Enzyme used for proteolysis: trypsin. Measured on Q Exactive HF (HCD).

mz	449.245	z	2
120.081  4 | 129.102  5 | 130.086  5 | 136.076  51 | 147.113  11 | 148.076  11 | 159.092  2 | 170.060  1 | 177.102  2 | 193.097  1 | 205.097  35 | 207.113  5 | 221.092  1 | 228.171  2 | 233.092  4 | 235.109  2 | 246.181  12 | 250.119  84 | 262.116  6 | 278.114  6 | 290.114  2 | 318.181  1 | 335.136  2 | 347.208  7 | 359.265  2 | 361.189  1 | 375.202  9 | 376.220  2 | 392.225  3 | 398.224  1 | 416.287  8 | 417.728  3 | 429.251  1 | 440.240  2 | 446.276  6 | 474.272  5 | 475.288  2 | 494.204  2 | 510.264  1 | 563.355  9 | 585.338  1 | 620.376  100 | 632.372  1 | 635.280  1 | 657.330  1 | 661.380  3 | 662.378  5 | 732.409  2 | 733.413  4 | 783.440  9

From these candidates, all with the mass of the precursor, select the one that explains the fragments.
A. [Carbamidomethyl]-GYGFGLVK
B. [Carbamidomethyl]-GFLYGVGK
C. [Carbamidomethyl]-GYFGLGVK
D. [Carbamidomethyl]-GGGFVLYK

Answer: A, [Carbamidomethyl]-GYGFGLVK. Matching the b and y ions to the spectrum gives 10 for A, 5 for B, 7 for C and 3 for D.

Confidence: 85%
Peak identities:
ion	m/z
immonium F	120.081
y1-H2O	129.102
y1-NH3	130.086
immonium Y	136.076
y1	147.113
int GF-CO	177.102
int YG-CO	193.097
int GF	205.097
int YG	221.092
y2-H2O	228.171
y2	246.181
a2	250.119
b2	278.114
int FGL	318.181
b3	335.136
y3	359.265
int GFGL	375.202
y7++	392.225
y4	416.287
p-H2O++	440.240
y5	563.355
y6	620.376
y7	783.440